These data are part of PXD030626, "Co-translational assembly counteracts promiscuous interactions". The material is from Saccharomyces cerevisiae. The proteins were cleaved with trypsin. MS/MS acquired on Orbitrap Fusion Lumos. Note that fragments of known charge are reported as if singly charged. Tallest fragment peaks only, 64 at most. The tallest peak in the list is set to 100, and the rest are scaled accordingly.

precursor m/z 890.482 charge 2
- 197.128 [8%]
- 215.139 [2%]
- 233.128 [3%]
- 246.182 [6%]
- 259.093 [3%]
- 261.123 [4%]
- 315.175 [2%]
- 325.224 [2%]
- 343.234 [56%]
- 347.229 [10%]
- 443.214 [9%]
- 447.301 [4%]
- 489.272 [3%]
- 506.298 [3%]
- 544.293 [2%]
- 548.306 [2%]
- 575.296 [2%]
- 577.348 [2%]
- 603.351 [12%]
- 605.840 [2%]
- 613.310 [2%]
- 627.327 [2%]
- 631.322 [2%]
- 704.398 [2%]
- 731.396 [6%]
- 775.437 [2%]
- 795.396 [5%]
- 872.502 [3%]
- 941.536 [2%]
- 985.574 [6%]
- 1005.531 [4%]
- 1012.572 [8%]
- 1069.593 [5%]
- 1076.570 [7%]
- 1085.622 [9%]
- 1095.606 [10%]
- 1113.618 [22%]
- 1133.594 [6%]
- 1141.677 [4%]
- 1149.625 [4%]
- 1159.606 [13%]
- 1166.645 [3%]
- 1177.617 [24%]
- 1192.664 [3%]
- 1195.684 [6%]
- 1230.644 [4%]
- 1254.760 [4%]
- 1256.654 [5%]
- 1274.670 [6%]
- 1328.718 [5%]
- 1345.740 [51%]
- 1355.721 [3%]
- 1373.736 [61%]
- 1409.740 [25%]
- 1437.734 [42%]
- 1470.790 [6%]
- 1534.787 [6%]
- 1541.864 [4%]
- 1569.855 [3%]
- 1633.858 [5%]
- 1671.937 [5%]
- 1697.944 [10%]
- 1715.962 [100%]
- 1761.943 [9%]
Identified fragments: 246.182 y2 +VK, 343.234 y3 +P, 506.298 y4 +Y, 603.351 y5 +P, 704.398 y6 +T, 775.437 y7 +A, 985.574 y9 +PI, 1141.677 y10 +R, 1254.760 y11 +L, 795.396 b7, 1005.531 b9 +PI, 1076.570 b10 +A, 1177.617 b11 +T, 1274.670 b12 +P, 1437.734 b13 +Y, 1534.787 b14 +P, 1633.858 b15 +V, 325.224 y3-H2O, 489.272 y4-NH3, 575.296 b6-CH4SO, 731.396 b7-CH4SO, 941.536 b9-CH4SO, 1012.572 b10-CH4SO, 1113.618 b11-CH4SO, 1159.606 b11-H2O, 1256.654 b12-H2O, 1373.736 b13-CH4SO, 1470.790 b14-CH4SO, 1569.855 b15-CH4SO, 1149.625 a11, 1409.740 a13
Peptide matches:
1. PGSM(+15.99)HLRPIATPYPVK 0.98
Modifications: oxidation on M4
Monoisotopic mass: 1778.9502 Da
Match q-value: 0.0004
Protein's organism: Saccharomyces cerevisiae
Measured neutral mass: 1778.949 Da
Stretches of unproven order: P1-H5, P8-I9